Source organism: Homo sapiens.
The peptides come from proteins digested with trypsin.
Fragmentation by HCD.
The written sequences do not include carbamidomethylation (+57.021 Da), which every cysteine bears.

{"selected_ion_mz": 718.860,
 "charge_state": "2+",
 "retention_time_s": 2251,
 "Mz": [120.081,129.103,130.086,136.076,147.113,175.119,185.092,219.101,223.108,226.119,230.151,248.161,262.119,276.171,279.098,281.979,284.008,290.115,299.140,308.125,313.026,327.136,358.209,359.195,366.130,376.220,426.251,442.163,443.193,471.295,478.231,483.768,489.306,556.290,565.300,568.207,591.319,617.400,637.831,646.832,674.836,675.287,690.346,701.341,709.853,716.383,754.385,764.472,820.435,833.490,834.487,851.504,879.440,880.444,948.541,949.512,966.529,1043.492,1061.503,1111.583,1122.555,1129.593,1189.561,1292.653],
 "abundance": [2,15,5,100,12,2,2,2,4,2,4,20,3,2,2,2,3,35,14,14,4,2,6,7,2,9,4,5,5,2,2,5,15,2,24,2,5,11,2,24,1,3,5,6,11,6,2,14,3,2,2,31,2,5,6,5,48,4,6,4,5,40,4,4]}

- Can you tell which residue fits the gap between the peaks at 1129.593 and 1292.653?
  Measured gap 163.060 versus residue mass 163.063: a match to tyrosine (Y).

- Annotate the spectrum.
  147.113 y1
248.161 y2
376.220 y3
489.306 y4
617.400 y5
764.472 y6
851.504 y7
426.251 y7^2+
966.529 y8
483.768 y8^2+
1129.593 y9
565.300 y9^2+
1292.653 y10
646.832 y10^2+
690.346 y11^2+
308.125 b3
1061.503 b9
1189.561 b10
129.103 y1-H2O
130.086 y1-NH3
230.151 y2-H2O
358.209 y3-H2O
359.195 y3-NH3
471.295 y4-H2O
833.490 y7-H2O
1111.583 y9-H2O
556.290 y9-H2O^2+
637.831 y10-H2O^2+
290.115 b3-H2O
568.207 b5-H2O
1043.492 b9-H2O
709.853 p-H2O^2+
276.171 internal FK
279.098 internal YD
299.140 internal YY-CO
327.136 internal YY
366.130 internal YDS
442.163 internal YYD
478.231 internal DSFK
120.081 F immonium
136.076 Y immonium

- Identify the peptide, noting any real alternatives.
  GSYYDSFKLQTK (0.99)

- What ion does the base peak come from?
  The signal at m/z 136.076 corresponds to Y immonium, namely the immonium ion of tyrosine.

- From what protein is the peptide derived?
  Beta-galactoside alpha-2,6-sialyltransferase 1 (ST6GAL1, P15907), residues 32 to 43.

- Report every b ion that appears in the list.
  b3, b9 and b10.